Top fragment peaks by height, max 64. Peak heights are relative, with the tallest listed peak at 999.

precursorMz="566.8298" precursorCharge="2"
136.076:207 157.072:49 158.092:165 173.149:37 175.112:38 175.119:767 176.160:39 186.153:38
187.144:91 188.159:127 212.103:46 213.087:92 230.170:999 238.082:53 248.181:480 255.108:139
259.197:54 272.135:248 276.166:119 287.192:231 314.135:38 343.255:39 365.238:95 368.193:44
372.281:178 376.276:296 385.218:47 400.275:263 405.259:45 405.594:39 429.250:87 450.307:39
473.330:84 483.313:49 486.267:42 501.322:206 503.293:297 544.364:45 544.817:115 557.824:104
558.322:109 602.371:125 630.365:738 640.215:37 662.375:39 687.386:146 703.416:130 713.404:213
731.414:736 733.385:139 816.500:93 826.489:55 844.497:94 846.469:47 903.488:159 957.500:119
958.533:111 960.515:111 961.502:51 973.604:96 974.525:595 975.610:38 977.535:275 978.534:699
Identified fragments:
y1 +R 175.119
y4 +TLN 503.293
y6 +TE 733.385
y7 +L 846.469
b1 +[TMT6plex]-G 287.192
b2 +L 400.275
b3 +T 501.322
b4 +E 630.365
b5 +T 731.414
b6 +L 844.497
b7 +N 958.533
y1-17 158.092
y2-17 272.135
y3-17 385.218
y4-17 486.267
b3-18 483.313
b5-18 713.404
b6-18 826.489
a1 259.197
a2 372.281
a3 473.330
a4 602.371
a5 703.416
a6 816.500
precursor-18^2 557.824
whole tag 230.170
precursor-18^2 isotope 558.322
Interpretation: [TMT6plex]-GLTETLNR
Posterior probability: 0.99
Mods: a TMT 6/10/11-plex tag on the N-terminus; Chemical formula: C45[13C]4H86N13[15N]O16; Calculated mass: 1131.6451 Da; Protein match: Transforming growth factor-beta-induced protein ig-h3 (TGFBI, Q15582); Taxon: Homo sapiens; Precursor neutral mass: 1131.645 Da

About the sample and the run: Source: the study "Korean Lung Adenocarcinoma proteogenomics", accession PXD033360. The material is from Homo sapiens. Recorded for this sample: material: lung tissue; clinical group: never-smoker lung adenocarcinoma without EGFR or ALK alteration; extract: tryptic peptides, high-pH reversed-phase fraction, global proteome; fraction: 16. Digestion protease: trypsin. Note that the data were acquired on Q Exactive with HCD fragmentation.